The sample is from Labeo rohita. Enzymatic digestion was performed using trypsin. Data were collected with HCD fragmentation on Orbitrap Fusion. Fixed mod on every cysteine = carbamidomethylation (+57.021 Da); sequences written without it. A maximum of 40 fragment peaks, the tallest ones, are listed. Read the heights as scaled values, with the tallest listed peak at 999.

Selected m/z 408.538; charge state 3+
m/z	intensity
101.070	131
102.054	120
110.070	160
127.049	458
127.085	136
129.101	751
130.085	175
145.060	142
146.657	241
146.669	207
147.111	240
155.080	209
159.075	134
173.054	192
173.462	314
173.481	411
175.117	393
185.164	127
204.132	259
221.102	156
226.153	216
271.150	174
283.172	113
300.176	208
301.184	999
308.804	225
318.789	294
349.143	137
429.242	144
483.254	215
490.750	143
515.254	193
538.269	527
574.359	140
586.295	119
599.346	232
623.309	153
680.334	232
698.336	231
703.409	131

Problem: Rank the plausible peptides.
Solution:
#1 GDAGPKGPDGAPGK: 99%

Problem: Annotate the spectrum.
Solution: y1 = 147.111, y2 = 204.132, y3 = 301.184, y5 = 429.242, y8 = 698.336, b2 = 173.054, b8 = 680.334, y1-H2O = 129.101, y1-NH3 = 130.085, y3-H2O = 283.172, y7-H2O = 623.309, a2 = 145.060

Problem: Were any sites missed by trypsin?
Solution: Missed cleavages: 1; C-terminal to K6.

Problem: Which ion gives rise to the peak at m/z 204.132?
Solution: The ion at m/z 204.132 is y2, corresponding to the last 2 residues (GK), charge 1+.

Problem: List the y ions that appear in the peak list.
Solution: y1, y2, y3, y5 and y8.

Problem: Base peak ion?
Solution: That peak, m/z 301.184, is y3: the last 3 residues (PGK), charge 1+.